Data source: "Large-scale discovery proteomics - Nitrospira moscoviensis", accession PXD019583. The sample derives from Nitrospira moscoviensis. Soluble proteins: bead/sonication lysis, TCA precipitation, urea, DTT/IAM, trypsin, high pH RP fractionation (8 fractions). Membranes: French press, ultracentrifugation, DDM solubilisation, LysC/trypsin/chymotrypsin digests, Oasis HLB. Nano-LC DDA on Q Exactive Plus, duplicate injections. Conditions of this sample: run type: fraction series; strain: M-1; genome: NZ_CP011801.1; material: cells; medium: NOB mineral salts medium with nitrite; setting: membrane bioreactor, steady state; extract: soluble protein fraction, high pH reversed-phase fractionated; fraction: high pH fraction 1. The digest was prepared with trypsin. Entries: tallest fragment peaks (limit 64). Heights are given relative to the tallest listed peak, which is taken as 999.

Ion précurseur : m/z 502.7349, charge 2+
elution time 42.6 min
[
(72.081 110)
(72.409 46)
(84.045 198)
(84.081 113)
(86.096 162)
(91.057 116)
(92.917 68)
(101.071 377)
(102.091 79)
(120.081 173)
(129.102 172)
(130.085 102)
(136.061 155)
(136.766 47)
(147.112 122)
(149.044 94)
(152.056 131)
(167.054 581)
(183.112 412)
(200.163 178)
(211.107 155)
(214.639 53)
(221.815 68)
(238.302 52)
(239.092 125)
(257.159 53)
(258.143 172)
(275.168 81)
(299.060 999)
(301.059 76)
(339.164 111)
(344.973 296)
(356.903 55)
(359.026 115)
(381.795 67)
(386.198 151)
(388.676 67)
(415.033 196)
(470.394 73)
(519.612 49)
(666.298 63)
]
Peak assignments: 147.11 = y_1 | 275.17 = y_2 | 666.30 = y_5 | 211.11 = b_2 | 339.16 = b_3 | 129.10 = y_1-H2O | 130.09 = y_1-NH3 | 257.16 = y_2-H2O | 258.14 = y_2-NH3 | 386.20 = y_3-H2O | 388.68 = y_6-H2O 2+ | 84.05 = a_1 | 183.11 = a_2 | 72.08 = imm(V) | 84.08 = imm(K-NH3) | 101.07 = imm(Q) | 120.08 = imm(F)
Rank 1: [-17.0265]-QVQDFEQK
Posterior probability: 99%
PTMs: cyclisation to pyroglutamate on the N-terminus
Error: -5.8 ppm
Backbone bonds with an ion: 4 of 7
Neutral mass: 1003.455 Da
Residues whose order the peaks leave open: Q1-V2, D4-E6